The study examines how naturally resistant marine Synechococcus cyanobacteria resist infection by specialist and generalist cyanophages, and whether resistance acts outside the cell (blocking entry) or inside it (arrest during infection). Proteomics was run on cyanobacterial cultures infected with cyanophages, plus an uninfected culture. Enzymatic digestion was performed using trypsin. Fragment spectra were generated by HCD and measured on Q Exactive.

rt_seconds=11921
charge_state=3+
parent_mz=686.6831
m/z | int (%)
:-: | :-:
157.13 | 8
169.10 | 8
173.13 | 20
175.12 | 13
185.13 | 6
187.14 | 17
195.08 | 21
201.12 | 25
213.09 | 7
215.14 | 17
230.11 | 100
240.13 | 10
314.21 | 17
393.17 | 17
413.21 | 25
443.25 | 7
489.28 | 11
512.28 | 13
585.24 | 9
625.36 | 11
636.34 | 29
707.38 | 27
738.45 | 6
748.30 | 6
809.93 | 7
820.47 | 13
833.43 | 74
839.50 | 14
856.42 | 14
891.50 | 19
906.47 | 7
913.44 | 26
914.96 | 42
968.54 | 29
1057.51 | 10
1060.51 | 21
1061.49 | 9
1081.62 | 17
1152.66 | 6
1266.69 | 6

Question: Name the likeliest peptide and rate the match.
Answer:
* TQYPAAC[Carbamidomethyl]NAIETLLVHEK (prob. 0.99)

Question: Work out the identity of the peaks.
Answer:
157.13 int. AI-CO
169.10 int. PA
185.13 int. AI
187.14 int. TL-CO
213.09 b2-NH3
215.14 int. TL
230.11 b2
240.13 int. PAA
393.17 b3
413.21 y3
512.28 y4
585.24 int. PAAC[Carbamidomethyl]NA
625.36 y5
738.45 y6
833.43 y15²⁺
839.50 y7
914.96 y16²⁺
968.54 y8
1081.62 y9
1152.66 y10
1266.69 y11

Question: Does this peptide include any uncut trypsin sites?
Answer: Count: 0.